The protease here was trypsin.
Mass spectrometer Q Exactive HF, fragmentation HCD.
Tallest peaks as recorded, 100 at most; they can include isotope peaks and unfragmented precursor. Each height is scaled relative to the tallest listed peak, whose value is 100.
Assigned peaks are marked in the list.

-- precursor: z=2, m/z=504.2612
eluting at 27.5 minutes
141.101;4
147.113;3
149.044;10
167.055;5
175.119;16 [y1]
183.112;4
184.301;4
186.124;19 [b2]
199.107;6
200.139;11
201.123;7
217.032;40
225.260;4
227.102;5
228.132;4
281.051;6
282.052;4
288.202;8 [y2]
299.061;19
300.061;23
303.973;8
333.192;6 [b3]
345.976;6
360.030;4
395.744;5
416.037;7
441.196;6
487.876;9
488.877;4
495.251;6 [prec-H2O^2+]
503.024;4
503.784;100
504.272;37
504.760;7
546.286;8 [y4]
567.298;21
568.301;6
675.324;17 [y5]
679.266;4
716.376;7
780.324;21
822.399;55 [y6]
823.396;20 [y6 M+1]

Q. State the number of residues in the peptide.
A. 8 amino acid residues.

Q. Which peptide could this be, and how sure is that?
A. GKFEEEIR (99%)

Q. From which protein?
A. Internexin neuronal intermediate filament protein, alpha a (inaa, A2ATX5), residues 180 to 187.

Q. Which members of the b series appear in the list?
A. b2 and b3.

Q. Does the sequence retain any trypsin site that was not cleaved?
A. missed=1; after K2.